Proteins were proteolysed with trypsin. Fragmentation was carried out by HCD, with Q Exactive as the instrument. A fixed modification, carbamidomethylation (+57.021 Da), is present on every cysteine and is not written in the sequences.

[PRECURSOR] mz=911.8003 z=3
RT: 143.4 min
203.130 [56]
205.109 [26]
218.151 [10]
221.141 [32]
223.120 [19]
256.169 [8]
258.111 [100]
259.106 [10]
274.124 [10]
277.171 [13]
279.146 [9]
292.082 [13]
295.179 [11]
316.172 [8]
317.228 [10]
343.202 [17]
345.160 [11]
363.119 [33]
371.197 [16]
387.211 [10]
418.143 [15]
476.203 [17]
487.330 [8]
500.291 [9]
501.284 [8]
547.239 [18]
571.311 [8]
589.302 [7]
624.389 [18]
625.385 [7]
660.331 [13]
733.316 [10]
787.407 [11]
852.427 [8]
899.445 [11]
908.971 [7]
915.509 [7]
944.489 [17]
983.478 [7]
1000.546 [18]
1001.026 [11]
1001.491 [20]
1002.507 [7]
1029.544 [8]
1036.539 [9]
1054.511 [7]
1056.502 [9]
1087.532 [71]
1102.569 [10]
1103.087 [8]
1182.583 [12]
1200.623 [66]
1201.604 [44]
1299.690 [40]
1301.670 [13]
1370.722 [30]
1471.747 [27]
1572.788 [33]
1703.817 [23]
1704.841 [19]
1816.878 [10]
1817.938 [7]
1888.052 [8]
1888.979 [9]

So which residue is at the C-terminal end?
K = lysine.

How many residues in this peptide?
Its length is 26 residues.

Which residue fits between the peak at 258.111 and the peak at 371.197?
The observed gap, 113.086, agrees with the residue mass of leucine or isoleucine (L/I), 113.084.

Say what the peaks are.
y_2: 218.15
int. AIA: 256.17
b_3: 258.11
int. IC: 274.12
int. CM: 292.08
int. MAI: 316.17
int. AIC: 345.16
int. CMA: 363.12
b_4: 371.20
int. AICM: 476.20
y_5: 487.33
y_6: 624.39
y_16²⁺: 852.43
y_8: 899.45
y_17²⁺: 908.97
y_18²⁺: 944.49
y_9-NH3: 983.48
y_19²⁺: 1001.03
y_20²⁺: 1036.54
y_10: 1087.53
y_11-H2O: 1182.58
y_11: 1200.62
y_12: 1299.69
y_13: 1370.72
y_14: 1471.75
y_15: 1572.79
y_16: 1703.82
b_18-H2O: 1816.88

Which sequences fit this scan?
1. GEAICMAIALMTTAVISTCDHGIVAK	99%